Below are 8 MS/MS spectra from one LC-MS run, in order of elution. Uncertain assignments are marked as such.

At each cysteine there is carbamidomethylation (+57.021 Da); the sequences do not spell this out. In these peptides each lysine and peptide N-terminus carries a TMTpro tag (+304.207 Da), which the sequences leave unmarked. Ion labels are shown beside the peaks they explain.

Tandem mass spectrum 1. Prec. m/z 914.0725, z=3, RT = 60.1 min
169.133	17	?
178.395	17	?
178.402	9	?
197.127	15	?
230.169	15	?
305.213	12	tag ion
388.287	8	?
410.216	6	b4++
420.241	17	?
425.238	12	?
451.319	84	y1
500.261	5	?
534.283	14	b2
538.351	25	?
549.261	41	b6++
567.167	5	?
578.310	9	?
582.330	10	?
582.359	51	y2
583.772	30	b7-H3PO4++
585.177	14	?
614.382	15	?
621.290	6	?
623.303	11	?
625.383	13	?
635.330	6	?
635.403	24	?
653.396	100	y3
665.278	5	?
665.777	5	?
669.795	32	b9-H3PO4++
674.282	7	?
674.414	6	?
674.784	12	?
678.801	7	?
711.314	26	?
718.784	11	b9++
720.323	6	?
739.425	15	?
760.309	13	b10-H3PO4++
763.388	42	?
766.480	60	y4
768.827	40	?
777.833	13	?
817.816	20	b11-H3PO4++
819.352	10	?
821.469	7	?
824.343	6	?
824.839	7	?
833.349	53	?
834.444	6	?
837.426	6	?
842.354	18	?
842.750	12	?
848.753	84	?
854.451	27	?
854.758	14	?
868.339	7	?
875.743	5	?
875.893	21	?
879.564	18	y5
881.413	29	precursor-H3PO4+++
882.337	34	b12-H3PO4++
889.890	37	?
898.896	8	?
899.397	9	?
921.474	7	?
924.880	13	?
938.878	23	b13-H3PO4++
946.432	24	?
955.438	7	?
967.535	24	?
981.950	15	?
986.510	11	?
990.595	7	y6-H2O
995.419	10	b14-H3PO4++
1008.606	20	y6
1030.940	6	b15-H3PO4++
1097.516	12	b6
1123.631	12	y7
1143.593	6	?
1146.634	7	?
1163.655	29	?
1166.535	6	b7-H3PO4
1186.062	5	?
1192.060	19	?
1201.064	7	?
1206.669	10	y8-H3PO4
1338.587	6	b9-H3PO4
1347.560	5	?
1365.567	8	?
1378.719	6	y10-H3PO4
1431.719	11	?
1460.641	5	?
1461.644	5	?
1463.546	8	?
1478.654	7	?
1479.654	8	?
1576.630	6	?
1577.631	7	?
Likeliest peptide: NDREYDS[Phospho]GDT[Phospho]DEIIAMK
P(correct): 0.99

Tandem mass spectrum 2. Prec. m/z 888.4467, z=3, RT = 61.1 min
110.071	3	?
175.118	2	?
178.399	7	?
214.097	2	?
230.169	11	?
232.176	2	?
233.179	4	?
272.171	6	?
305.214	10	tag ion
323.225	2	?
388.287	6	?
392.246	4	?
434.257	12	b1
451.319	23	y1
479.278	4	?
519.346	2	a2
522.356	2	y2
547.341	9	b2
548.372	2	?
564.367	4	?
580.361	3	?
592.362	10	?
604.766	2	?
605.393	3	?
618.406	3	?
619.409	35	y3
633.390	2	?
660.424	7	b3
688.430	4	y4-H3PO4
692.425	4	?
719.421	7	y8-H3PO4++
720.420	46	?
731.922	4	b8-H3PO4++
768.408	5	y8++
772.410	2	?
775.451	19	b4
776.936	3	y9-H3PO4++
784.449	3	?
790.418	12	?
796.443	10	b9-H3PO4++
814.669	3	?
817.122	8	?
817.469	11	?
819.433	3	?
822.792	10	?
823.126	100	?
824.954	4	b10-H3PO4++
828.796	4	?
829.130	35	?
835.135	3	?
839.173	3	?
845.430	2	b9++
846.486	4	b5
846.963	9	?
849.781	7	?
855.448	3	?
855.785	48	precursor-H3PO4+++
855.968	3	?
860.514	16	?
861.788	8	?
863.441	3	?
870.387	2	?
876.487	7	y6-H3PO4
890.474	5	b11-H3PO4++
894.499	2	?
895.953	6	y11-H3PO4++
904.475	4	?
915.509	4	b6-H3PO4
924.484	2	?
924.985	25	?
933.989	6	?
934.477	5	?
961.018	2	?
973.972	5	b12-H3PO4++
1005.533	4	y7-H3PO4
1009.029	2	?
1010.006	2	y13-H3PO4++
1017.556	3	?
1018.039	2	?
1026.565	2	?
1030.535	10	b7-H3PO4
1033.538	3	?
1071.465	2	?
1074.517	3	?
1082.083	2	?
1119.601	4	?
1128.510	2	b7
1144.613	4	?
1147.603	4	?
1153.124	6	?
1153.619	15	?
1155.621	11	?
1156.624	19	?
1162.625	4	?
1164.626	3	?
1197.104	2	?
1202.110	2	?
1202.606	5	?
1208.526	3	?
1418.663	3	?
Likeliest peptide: EIIDAS[Phospho]DKEGMS[Phospho]PAK
P(correct): 0.99

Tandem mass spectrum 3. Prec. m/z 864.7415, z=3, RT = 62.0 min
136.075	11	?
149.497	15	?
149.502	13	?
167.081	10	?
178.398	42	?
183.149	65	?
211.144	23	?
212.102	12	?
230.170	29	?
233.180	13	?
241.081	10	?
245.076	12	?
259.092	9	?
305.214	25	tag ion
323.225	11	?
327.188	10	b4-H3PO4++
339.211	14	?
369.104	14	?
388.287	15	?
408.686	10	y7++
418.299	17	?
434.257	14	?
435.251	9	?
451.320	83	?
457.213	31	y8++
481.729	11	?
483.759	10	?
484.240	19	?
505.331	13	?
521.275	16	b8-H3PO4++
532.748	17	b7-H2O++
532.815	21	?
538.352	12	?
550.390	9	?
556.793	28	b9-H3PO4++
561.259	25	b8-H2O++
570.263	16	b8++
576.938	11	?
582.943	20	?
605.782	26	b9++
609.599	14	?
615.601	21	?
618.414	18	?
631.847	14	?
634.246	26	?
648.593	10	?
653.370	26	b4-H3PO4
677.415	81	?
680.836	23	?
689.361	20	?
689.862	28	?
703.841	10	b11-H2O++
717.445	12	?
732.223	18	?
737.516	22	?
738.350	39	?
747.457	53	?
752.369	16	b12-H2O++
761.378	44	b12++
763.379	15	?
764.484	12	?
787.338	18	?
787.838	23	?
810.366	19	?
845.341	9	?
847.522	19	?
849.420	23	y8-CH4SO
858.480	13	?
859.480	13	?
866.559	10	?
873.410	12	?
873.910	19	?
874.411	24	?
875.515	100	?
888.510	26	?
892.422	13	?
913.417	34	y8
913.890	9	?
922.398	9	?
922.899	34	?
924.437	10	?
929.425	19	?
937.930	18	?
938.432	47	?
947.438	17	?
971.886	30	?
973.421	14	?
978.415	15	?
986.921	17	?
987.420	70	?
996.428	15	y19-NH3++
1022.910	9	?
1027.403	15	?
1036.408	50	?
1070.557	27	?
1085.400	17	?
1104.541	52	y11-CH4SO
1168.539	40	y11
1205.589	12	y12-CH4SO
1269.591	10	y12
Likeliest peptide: AHAS[Phospho]PFSGALTPSAPPGPEM[Oxidation]NR
P(correct): 0.90

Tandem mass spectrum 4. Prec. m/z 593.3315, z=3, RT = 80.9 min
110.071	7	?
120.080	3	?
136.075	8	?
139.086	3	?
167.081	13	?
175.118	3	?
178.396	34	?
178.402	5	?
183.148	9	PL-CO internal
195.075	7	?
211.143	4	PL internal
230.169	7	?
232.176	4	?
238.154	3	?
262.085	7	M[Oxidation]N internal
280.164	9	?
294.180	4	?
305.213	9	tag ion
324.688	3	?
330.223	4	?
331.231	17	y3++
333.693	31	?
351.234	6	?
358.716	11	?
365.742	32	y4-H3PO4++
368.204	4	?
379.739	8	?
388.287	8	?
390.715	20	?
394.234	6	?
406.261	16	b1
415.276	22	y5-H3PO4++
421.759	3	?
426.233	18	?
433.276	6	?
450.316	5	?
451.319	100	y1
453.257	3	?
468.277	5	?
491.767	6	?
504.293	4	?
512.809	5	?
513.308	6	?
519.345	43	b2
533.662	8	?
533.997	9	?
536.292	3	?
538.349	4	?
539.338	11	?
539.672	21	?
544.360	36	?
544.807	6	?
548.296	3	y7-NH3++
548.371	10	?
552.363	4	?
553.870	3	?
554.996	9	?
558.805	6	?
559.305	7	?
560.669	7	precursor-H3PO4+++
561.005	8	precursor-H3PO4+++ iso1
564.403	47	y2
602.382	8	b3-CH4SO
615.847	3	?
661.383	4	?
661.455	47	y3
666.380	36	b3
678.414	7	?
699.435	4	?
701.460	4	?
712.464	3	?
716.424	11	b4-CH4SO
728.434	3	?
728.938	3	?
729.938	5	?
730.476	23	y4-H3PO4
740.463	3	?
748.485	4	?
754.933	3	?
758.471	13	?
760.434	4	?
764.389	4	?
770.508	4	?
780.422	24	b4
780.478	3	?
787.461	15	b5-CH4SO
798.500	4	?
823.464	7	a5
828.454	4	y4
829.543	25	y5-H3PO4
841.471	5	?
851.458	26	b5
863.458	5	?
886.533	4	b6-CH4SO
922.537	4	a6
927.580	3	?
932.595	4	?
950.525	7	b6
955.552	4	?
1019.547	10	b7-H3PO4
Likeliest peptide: TLM[Oxidation]NAVS[Phospho]PLK
P(correct): 0.99

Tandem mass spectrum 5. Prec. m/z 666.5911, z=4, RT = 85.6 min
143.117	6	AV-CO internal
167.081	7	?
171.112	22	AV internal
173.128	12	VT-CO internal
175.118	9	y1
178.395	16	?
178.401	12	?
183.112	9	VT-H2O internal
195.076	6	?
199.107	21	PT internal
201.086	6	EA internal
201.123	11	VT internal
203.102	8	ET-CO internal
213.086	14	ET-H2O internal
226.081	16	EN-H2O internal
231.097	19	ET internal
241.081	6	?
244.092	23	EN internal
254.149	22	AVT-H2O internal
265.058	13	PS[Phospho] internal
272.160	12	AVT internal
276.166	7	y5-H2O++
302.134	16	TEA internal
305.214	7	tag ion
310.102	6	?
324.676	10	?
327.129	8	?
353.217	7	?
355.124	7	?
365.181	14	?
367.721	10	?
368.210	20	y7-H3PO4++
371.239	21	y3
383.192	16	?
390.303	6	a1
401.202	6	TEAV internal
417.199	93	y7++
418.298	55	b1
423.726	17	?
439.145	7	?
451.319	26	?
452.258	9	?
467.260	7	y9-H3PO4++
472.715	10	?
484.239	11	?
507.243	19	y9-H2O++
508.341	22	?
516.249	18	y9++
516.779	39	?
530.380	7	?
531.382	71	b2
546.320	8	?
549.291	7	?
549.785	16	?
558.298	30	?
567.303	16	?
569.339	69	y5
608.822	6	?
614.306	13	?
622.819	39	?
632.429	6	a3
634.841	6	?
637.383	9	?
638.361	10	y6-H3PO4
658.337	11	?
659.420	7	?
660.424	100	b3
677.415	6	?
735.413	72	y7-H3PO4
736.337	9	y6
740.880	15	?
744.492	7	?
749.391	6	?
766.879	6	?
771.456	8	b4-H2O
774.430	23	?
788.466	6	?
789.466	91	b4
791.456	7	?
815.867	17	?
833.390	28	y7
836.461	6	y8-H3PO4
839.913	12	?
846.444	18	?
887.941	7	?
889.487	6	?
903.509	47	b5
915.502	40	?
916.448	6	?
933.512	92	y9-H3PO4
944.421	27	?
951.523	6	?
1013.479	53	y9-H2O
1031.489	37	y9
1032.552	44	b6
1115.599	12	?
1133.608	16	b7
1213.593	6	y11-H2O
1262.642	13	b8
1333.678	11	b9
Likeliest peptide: LLEENETEAVTVPTPS[Phospho]PTPVR
P(correct): 0.98

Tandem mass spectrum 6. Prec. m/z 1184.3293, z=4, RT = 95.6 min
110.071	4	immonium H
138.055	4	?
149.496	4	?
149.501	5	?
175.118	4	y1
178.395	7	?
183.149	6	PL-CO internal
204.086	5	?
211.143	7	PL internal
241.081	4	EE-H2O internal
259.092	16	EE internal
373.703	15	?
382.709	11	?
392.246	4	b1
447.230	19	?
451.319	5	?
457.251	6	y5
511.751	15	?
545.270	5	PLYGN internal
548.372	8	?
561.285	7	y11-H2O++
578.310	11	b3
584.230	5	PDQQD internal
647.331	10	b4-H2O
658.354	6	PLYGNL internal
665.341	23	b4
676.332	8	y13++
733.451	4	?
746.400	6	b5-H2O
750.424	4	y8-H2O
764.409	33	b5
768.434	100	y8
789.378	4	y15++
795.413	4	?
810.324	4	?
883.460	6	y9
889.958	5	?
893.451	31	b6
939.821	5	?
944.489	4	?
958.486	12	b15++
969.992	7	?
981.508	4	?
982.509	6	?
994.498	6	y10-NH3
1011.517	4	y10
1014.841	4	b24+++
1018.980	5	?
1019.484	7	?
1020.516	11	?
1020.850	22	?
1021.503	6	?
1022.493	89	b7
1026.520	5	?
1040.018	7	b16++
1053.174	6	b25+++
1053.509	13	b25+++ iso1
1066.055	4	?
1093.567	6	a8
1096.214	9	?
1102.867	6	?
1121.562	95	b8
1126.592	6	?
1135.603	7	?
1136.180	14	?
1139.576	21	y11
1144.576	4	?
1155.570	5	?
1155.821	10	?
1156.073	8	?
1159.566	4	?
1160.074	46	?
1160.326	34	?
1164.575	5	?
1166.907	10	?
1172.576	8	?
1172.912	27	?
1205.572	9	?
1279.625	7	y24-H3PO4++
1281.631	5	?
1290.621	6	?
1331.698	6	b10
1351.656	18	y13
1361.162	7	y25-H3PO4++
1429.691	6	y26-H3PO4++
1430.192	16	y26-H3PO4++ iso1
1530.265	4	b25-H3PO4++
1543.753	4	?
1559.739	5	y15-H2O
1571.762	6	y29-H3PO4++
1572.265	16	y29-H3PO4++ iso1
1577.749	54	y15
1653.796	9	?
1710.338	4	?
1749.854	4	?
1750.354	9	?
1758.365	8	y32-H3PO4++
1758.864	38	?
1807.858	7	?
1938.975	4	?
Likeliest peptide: SGESVEEVPLYGNLHYLQTGRLS[Phospho]QDPEPDQQDPTLGGPAR
P(correct): 0.80
Other contenders: SGESVEEVPLYGNLHYLQT[Phospho]GRLSQDPEPDQQDPTLGGPAR (prob. 0.05)
The peaks do not settle the modification site.

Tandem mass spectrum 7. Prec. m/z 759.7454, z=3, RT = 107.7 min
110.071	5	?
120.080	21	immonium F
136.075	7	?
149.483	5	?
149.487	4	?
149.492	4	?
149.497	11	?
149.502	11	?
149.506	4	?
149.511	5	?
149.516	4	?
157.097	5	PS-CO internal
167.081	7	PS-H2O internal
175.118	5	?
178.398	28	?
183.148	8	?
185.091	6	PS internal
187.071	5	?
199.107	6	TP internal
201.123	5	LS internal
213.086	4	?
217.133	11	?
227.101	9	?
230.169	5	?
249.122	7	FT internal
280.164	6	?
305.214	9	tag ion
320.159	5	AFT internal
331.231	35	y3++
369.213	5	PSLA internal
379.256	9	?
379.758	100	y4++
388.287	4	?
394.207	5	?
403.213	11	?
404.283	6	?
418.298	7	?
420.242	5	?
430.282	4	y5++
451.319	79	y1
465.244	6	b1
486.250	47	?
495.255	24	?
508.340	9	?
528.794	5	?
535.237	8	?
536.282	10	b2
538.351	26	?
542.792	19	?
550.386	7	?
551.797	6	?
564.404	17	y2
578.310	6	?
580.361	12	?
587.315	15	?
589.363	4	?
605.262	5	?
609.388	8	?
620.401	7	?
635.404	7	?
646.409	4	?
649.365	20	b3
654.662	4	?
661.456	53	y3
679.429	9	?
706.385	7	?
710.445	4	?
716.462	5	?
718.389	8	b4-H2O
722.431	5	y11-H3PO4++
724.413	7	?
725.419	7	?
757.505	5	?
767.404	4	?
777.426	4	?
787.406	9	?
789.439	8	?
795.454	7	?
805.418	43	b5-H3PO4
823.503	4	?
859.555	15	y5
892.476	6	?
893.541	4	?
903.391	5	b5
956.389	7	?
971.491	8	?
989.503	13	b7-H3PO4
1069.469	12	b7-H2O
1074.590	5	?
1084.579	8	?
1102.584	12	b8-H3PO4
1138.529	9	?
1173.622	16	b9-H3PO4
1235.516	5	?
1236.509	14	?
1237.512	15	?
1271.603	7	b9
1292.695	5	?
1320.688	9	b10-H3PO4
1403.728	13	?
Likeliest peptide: CALSS[Phospho]PSLAFTPPIK
P(correct): 0.60
Other contenders: CALS[Phospho]SPSLAFTPPIK (prob. 0.40)
The peaks do not settle the modification site.

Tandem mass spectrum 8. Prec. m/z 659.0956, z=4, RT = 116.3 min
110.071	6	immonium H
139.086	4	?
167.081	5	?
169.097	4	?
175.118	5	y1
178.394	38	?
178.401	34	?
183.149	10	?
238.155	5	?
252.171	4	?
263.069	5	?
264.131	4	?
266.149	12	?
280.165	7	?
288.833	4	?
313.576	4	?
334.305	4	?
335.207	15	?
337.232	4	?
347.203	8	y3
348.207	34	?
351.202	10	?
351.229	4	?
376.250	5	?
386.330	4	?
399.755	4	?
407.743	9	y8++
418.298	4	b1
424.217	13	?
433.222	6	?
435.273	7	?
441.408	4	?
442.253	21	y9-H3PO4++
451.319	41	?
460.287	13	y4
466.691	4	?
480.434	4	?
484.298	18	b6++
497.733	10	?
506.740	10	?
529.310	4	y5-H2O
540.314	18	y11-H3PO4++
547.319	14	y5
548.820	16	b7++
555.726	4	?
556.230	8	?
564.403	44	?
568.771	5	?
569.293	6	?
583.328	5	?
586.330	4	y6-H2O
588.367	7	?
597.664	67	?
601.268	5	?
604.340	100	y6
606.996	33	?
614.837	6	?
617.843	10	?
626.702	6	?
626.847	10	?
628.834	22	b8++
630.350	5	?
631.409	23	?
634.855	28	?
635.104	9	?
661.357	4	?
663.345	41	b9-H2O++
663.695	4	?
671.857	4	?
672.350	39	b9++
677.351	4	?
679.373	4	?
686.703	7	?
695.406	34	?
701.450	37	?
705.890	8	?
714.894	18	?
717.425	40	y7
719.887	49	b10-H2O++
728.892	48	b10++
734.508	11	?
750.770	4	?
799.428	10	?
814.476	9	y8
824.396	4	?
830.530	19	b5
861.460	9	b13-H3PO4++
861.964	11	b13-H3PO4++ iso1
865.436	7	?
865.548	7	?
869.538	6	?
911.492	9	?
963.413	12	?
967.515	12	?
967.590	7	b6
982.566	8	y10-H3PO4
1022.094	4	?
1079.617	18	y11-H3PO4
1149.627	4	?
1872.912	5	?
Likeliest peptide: LELGLHECSLPVS[Phospho]PLGSIATR
P(correct): 0.99

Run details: Sample origin: Homo sapiens. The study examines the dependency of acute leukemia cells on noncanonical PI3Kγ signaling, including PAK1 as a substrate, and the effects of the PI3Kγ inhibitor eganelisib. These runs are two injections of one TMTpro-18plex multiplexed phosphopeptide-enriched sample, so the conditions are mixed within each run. Sample conditions: extract: phosphopeptide enrichment (Fe-NTA). For digestion, trypsin was used. Acquisition details: instrument Orbitrap Fusion Lumos, fragmentation HCD.